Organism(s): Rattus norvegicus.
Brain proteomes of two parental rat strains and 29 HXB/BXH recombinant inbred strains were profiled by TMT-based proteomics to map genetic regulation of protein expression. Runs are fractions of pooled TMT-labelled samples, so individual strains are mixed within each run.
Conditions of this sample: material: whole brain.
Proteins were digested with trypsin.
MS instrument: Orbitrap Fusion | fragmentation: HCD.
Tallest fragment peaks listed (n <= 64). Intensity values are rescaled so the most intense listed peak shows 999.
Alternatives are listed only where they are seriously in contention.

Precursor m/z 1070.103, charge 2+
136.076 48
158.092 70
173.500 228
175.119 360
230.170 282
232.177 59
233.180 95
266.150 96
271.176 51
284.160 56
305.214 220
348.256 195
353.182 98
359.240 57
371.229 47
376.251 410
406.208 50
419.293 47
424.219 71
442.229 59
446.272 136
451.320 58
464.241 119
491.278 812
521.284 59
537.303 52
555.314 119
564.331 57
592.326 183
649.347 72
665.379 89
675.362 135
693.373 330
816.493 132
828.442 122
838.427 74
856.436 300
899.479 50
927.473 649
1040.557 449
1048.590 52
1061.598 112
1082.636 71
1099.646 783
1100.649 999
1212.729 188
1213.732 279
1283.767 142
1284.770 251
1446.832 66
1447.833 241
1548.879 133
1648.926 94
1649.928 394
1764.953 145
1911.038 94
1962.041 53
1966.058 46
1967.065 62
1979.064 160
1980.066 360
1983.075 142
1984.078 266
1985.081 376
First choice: [TMTpro]-ADTTYALPSVSALVSALR
How sure: firm
Runners-up: nothing close
Formula: C89[13C]7H160N22[15N]2O30; Bonds covered: 11 of 17; Organism: Rattus norvegicus; Precursor neutral mass: 2138.191 Da; Residues whose order the peaks leave open: P8-V10, S11-V14, A16-L17
Fragment assignments:
136.076 48 immonium Y
158.092 70 y(1)-NH3
173.500 228 n/a
175.119 360 y(1)
230.170 282 n/a
232.177 59 n/a
233.180 95 n/a
266.150 96 internal-PSV-H2O
271.176 51 y(2)-NH3
284.160 56 internal-PSV
305.214 220 whole tag
348.256 195 a(1)
353.182 98 n/a
359.240 57 y(3)
371.229 47 internal-VSAL
376.251 410 b(1)
406.208 50 n/a
419.293 47 n/a
424.219 71 n/a
442.229 59 internal-PSVSA
446.272 136 y(4)
451.320 58 n/a
464.241 119 n/a
491.278 812 b(2)
521.284 59 n/a
537.303 52 n/a
555.314 119 internal-PSVSAL
564.331 57 a(3)
592.326 183 b(3)
649.347 72 n/a
665.379 89 a(4)
675.362 135 b(4)-H2O
693.373 330 b(4)
816.493 132 y(8)
828.442 122 a(5)
838.427 74 b(5)-H2O
856.436 300 b(5)
899.479 50 a(6)
927.473 649 b(6)
1040.557 449 b(7)
1048.590 52 n/a
1061.598 112 prec-NH3++
1082.636 71 n/a
1099.646 783 y(11)
1100.649 999 y(11) isotope
1212.729 188 y(12)
1213.732 279 y(12) isotope
1283.767 142 y(13)
1284.770 251 n/a
1446.832 66 y(14)
1447.833 241 n/a
1548.879 133 n/a
1648.926 94 y(16)
1649.928 394 n/a
1764.953 145 n/a
1911.038 94 n/a
1962.041 53 n/a
1966.058 46 n/a
1967.065 62 n/a
1979.064 160 n/a
1980.066 360 n/a
1983.075 142 n/a
1984.078 266 n/a
1985.081 376 n/a